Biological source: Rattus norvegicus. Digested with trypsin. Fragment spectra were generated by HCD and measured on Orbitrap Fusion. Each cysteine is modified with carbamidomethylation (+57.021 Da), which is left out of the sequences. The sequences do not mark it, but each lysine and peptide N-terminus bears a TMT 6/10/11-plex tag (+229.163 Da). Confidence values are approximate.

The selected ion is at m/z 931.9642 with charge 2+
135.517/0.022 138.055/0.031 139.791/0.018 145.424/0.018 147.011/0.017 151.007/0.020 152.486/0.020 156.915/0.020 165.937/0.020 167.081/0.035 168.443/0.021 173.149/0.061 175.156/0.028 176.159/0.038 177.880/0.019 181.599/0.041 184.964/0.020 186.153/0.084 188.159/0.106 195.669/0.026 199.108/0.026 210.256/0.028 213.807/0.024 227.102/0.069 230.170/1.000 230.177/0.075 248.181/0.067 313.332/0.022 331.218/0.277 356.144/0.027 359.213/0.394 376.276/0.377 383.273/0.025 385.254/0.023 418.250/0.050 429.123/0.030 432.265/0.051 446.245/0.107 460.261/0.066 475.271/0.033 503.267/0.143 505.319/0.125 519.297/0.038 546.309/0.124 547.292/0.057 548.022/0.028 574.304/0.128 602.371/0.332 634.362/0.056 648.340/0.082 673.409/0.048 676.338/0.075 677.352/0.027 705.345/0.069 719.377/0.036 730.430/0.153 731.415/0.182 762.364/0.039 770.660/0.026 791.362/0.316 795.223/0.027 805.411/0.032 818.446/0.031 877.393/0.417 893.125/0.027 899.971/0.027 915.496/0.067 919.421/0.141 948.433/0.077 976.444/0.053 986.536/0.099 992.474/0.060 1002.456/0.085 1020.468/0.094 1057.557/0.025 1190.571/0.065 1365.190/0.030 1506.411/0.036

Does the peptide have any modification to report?
Modifications to report: none.

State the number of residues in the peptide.
Length: 14 residues.

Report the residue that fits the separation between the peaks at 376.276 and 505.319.
Peak-to-peak difference 129.043; matches glutamate (E), residue mass 129.043.

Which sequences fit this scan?
ESGAMGDAPSPEEK - 0.99

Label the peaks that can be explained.
  230.170 tag ion
  877.393 b7
  359.213 b1
  376.276 y1
  331.218 a1
  731.415 y4
  503.267 b3
  574.304 b4
  505.319 y2
  546.309 a4
  446.245 b2
  986.536 y7
  948.433 b8
  705.345 b5
  915.496 y6
  634.362 y3
  418.250 a2
  762.364 b6
  475.271 a3
  818.446 y5
  356.144 int PEE
  677.352 a5

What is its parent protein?
Tyrosine--tRNA ligase (Yars1, A0ABK0LT71), residues 33 to 46.